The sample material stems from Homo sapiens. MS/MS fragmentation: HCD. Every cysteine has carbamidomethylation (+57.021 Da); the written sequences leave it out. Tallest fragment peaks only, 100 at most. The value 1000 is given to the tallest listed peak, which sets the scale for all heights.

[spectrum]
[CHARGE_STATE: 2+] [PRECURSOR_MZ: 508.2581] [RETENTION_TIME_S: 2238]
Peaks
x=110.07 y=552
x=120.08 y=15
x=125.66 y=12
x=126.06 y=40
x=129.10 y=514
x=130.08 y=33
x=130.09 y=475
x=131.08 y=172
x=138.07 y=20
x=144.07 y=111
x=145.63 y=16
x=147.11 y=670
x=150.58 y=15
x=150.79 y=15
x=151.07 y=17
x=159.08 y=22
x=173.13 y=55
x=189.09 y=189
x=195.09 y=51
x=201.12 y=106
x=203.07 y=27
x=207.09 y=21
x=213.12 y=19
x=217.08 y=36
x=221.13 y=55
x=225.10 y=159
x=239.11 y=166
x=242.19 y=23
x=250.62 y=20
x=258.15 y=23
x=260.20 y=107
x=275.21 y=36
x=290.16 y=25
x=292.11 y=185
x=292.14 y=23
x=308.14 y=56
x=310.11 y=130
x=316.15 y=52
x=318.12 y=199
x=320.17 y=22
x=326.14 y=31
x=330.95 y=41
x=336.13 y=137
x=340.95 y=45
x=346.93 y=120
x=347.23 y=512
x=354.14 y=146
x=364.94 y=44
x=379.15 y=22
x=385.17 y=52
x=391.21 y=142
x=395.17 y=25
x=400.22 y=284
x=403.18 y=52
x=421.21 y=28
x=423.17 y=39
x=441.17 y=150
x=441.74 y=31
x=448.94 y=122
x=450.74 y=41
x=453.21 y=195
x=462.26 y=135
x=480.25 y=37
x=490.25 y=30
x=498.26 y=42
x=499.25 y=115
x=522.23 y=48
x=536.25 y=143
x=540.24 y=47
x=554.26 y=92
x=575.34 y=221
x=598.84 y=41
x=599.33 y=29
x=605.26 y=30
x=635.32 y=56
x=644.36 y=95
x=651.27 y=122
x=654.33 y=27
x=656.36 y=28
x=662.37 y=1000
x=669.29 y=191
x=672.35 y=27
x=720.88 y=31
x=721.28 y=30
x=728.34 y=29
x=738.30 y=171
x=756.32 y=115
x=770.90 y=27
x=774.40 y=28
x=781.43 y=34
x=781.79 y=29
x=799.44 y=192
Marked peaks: 147.11 is y1, 260.20 is y2, 347.23 is y3, 462.26 is y4, 575.34 is y5, 662.37 is y6, 799.44 is y7, 400.22 is y7++, 450.74 is y8++, 217.08 is b2, 354.14 is b3, 441.17 is b4, 554.26 is b5, 669.29 is b6, 756.32 is b7, 129.10 is y1-H2O, 130.09 is y1-NH3, 242.19 is y2-H2O, 644.36 is y6-H2O, 781.43 is y7-H2O, 391.21 is y7-H2O++, 441.74 is y8-H2O++, 336.13 is b3-H2O, 423.17 is b4-H2O, 536.25 is b5-H2O, 651.27 is b6-H2O, 738.30 is b7-H2O, 189.09 is a2, 326.14 is a3, 499.25 is parent-H2O++, 173.13 is SL-CO internal, 201.12 is SL internal, 203.07 is DS internal, 207.09 is HS-H2O internal, 225.10 is HS internal, 239.11 is TH internal, 316.15 is SLD internal, 403.18 is SLDS internal, 453.21 is HSLD internal, 110.07 is immonium H
Plausible peptides:
* DTHSLDSLK (confidence 99%)
PTMs: none
Precursor mass error: +3.4 ppm
Matched intensity: 75%
Cleavages seen: 8 of 8
Protein match: Kelch-like protein 6 (KLHL6, Q8WZ60)
Organism: Homo sapiens
Measured neutral mass: 1014.502 Da